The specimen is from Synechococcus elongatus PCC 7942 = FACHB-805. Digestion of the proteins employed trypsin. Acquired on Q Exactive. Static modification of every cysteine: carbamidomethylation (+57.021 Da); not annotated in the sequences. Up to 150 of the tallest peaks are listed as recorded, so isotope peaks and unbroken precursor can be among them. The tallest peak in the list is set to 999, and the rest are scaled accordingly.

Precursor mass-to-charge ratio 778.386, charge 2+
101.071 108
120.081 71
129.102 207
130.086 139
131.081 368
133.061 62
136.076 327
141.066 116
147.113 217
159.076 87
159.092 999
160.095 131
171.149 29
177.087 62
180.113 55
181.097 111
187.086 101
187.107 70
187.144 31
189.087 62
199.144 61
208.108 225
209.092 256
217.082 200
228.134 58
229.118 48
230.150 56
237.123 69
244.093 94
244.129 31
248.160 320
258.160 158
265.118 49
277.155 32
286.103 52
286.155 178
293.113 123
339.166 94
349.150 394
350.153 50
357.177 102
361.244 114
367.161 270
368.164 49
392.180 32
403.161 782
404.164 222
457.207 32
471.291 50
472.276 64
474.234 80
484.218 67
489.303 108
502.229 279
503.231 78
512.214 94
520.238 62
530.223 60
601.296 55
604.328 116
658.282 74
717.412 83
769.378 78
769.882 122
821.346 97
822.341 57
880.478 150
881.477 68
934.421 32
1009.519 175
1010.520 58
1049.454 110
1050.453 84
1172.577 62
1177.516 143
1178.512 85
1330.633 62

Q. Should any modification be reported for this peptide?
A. Nope.

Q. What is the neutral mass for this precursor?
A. Result 1554.757 Da; calc: (m/z − 1.00728) × 2.

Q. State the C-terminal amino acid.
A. K, lysine.

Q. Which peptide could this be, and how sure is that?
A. QPGTYEYLDQITK (confident, 99%)

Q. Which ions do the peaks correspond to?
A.
- 136.076: Imm-Y
- 248.160: y2
- 367.161: b4-NH3
- 209.092: b2-NH3
- 208.108: b2-H2O
- 147.113: y1
- 129.102: y1-H2O
- 1009.519: y8
- 880.478: y7
- 1177.516: b10-H2O
- 130.086: y1-NH3
- 769.882: precursor-H2O^2 M+1
- 604.328: y5
- 361.244: y3
- 1049.454: b9-H2O
- 489.303: y4
- 101.071: a1
- 357.177: int. LDQ
- 821.346: b7-H2O
- 1178.512: b10-H2O M+1
- 1050.453: b9-H2O M+1
- 717.412: y6
- 769.378: precursor-H2O^2
- 658.282: b6-H2O
- 881.477: y7 M+1
- 472.276: y4-NH3
- 520.238: int. YLDQ
- 1172.577: y9
- 530.223: b5-NH3
- 1010.520: y8 M+1
- 230.150: y2-H2O
- 471.291: y4-H2O
- 368.164: b4-NH3 M+1
- 392.180: int. YLD
- 934.421: b8-H2O

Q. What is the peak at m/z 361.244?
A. Identity of m/z 361.244: y3 - the last 3 residues (ITK), charge 1+.